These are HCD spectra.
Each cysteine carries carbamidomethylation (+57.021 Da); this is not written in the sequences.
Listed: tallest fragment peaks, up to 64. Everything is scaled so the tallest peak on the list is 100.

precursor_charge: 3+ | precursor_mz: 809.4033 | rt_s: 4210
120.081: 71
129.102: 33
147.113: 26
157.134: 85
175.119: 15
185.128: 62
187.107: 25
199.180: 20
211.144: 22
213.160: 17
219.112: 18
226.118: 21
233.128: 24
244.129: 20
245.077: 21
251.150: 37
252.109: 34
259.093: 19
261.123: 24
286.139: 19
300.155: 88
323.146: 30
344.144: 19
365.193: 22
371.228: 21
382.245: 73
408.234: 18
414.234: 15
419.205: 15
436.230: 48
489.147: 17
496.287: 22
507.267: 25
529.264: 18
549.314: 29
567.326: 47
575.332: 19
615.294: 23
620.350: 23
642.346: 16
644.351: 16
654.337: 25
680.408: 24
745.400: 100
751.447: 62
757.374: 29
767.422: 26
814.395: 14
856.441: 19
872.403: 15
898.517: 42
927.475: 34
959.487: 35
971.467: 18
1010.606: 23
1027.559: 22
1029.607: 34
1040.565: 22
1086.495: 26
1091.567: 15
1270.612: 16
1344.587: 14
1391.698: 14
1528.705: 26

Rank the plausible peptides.
LADVDKDGLLDDEEFALANHLI
Match confidence: 90%
Other candidates: none

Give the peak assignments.
300.155 b3, 157.134 a2, 382.245 y3, 120.081 imm(F), 185.128 b2, 751.447 y7, 436.230 LANH internal, 567.326 y5, 898.517 y8, 251.150 HL internal, 252.109 NH internal, 927.475 b9, 323.146 ANH internal, 757.374 b7, 1528.705 b14, 680.408 y6, 1027.559 y9, 496.287 y4, 1040.565 b10, 365.193 NHL internal, 245.077 DE internal, 244.129 DK internal, 259.093 EE internal, 286.139 ADV internal, 344.144 LDD internal, 219.112 FA internal, 489.147 DDEE internal, 642.346 b6, 1270.612 b12, 414.234 KDGL internal, 814.395 b8